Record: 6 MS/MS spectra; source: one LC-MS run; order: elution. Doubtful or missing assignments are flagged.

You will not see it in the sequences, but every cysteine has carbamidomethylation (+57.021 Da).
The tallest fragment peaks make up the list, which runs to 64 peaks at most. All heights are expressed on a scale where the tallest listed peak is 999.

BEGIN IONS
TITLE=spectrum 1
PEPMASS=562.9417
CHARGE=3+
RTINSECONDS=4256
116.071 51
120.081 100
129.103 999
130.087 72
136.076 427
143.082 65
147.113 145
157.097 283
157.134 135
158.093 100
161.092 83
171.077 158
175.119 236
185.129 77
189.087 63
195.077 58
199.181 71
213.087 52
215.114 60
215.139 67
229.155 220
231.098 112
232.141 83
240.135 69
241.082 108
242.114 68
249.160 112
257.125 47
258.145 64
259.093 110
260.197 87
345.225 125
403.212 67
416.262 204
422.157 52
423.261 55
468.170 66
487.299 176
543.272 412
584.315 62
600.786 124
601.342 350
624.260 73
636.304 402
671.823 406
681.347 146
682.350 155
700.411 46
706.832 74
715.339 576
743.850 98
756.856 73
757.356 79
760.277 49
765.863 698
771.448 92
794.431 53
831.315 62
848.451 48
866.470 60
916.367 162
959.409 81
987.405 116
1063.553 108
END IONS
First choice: GVTSAADYEAVNAALGR plus a sodium ion in place of a proton (+21.982 Da), site not determined (toss-up); else GVTSAADYEAVNAAIGR and a sodium ion in place of a proton (+21.982 Da), position not fixed by the fragments (toss-up)
The I/L forms fit the peaks equally well.
Peaks accounted for (first sequence): a2 (129.10); Y immonium (136.08); internal-AA (143.08); b2 (157.10); internal-AL-CO (157.13); y1-NH3 (158.09); internal-TS-CO (161.09); internal-TS-H2O (171.08); y1 (175.12); internal-AL (185.13); internal-TS (189.09); y2-NH3 (215.11); y2 (232.14); b3-H2O (240.14); internal-NAA (257.13); b3 (258.15); y3 (345.23); y4 (416.26); y5 (487.30); y6-NH3 (584.32); y11++ (600.79); y6 (601.34); b7 (624.26); y12++ (636.30); y13++ (671.82); y7 (700.41); y14-NH3++ (706.83); y14++ (715.34); y15-H2O++ (756.86); y15-NH3++ (757.36); y15++ (765.86); y8 (771.45); b9 (916.37); a10 (959.41); b10 (987.41); y10 (1063.55)

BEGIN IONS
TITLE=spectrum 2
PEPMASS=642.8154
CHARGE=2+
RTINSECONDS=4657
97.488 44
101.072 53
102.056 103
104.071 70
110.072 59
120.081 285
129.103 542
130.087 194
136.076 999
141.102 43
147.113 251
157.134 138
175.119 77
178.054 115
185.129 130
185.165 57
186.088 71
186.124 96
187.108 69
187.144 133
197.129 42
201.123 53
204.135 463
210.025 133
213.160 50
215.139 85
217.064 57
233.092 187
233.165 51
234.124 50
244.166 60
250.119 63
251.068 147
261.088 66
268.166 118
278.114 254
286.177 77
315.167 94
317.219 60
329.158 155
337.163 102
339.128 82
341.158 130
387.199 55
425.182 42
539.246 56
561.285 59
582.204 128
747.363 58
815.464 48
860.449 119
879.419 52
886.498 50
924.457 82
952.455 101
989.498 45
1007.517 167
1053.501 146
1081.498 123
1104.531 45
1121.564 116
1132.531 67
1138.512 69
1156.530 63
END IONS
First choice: none found

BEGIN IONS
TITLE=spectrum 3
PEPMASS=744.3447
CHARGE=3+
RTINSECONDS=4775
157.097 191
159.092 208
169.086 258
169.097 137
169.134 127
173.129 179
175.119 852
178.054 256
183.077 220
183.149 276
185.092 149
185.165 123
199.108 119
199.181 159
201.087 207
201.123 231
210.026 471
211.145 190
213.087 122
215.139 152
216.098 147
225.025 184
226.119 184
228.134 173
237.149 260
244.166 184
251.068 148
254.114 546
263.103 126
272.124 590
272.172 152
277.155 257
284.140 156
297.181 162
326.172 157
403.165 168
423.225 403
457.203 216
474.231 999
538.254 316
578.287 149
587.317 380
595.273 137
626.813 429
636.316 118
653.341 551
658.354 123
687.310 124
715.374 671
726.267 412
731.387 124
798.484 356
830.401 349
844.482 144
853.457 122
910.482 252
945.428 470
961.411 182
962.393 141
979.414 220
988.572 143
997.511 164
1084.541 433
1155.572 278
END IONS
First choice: no reliable match

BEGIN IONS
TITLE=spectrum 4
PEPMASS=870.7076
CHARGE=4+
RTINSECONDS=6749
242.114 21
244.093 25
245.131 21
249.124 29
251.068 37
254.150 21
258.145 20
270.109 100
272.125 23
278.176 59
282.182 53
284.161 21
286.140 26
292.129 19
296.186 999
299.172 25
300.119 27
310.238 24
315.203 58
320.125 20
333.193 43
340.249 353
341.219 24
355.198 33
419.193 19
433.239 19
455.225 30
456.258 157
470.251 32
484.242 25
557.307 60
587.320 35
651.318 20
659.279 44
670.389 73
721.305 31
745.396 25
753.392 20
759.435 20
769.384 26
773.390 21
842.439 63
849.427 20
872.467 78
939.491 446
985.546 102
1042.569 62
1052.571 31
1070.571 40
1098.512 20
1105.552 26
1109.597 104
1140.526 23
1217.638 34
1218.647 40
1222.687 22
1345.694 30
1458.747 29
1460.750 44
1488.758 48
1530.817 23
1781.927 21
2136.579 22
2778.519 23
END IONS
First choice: YNRD[Methyl]PLVLGPDSFPATGEGSGLLGLPGDLTPPSR (long shot); else YNR[Methyl]DPLVLGPDSFPATGEGSGLLGLPGDLTPPSR (long shot)
Same sequence; the site is what is uncertain.
Peaks accounted for (first sequence): internal-GEG (244.09); internal-SGL (258.15); internal-GPD (270.11); internal-GDL (286.14); internal-PDS (300.12); internal-GLLG (341.22); y4 (456.26); y9++ (470.25); internal-PGDLT (484.24); y5 (557.31); y6 (670.39); a6 (745.40); b6 (773.39); y8 (842.44); b7 (872.47); y9 (939.49); b8 (985.55); b9 (1042.57); y10 (1052.57); y11 (1109.60); y12 (1222.69); y28-NH3++ (1345.69); a13 (1460.75); b13 (1488.76)

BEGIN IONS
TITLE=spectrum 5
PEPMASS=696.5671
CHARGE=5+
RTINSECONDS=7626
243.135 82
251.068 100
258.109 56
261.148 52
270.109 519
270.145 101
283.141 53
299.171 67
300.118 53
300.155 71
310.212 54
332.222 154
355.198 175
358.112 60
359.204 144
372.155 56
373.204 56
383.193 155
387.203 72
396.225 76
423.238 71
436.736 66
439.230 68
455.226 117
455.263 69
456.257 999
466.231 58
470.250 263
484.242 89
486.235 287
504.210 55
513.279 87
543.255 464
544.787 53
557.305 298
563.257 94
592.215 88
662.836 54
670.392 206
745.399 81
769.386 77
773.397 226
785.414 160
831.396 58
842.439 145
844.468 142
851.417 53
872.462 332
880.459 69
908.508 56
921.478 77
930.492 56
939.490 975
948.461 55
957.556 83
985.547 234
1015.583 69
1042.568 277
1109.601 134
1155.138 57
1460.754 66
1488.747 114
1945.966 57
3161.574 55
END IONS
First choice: YNRD[Methyl]PLVLGPDSFPATGQGSGLLGLPGDLTPPSR (long shot); else YNR[Methyl]DPLVLGPDSFPATGQGSGLLGLPGDLTPPSR (long shot)
Same sequence; the site is what is uncertain.
Peaks accounted for (first sequence): internal-GPD (270.11); internal-PAT (270.15); internal-PDS (300.12); internal-PLV (310.21); y3 (359.20); internal-LGPD (383.19); b6++ (387.20); b7++ (436.74); y4-NH3 (439.23); internal-PATGQ (455.23); y4 (456.26); y9++ (470.25); internal-PGDLT (484.24); b9-NH3++ (513.28); y5 (557.31); b4 (563.26); b12-NH3++ (662.84); y6 (670.39); a6 (745.40); b6 (773.40); y7 (785.41); y8 (842.44); a7 (844.47); b7 (872.46); y9-H2O (921.48); y9 (939.49); a8 (957.56); b8 (985.55); b9 (1042.57); y11 (1109.60); a13 (1460.75); b13 (1488.75)

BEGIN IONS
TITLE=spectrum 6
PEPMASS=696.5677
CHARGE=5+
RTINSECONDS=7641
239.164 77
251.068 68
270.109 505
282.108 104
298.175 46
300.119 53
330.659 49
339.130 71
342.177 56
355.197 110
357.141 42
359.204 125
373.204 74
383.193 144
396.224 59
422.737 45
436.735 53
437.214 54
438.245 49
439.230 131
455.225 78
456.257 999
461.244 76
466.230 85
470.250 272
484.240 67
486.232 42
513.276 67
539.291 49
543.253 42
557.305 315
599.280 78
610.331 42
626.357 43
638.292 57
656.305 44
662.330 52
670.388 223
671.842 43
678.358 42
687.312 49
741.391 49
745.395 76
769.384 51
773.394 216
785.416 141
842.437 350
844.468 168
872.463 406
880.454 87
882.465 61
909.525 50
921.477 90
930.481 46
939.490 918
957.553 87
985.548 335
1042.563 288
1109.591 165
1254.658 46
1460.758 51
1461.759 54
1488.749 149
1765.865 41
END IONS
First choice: unknown

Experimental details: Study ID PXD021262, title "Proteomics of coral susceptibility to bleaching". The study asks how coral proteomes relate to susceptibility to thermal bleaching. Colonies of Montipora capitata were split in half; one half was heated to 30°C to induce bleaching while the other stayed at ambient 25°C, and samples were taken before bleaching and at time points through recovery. Recorded for this sample: organism: Montipora capitata; material: coral tissue and skeletal matrix. Proteins were subjected to digestion with trypsin. Acquired on Q Exactive with HCD.